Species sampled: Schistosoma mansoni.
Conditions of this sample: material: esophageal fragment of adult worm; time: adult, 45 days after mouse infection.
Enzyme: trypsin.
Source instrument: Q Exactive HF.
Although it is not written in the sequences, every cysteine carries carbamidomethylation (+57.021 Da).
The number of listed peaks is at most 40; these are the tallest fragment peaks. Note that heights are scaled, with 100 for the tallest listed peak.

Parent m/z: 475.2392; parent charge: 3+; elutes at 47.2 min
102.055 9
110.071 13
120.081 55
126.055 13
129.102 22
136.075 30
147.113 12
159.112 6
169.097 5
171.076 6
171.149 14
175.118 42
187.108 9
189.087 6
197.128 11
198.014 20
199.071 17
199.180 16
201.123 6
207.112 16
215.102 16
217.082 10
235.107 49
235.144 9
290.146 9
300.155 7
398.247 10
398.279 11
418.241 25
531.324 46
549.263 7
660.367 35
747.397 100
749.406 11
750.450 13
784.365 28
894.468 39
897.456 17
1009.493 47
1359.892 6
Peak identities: 102.055 a1; 120.081 imm(F); 159.112 int SV-CO; 169.097 int SV-H2O; 175.118 y1; 187.108 int SV; 189.087 a2; 199.071 b2-H2O; 207.112 int FS-CO; 215.102 int VD; 217.082 b2; 235.107 int FS; 290.146 y2; 418.241 y3; 531.324 y4; 660.367 y5; 747.397 y6; 894.468 y7; 1009.493 y8
Top candidate: ESVVDFSELKDR - 0.99
Modifications: none | Formula: C61H98N16O23 | Calculated mass: 1422.6991 Da | Error: -2.3 ppm | Matched intensity: 66% | Cleavages seen: 9 of 11 | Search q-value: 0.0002 | Protein: Putative p30 dbc protein (A0A3Q0KUN0) | Protein's organism: Schistosoma mansoni | Neutral mass: 1422.696 Da | Order not shown by the fragments: E1-S2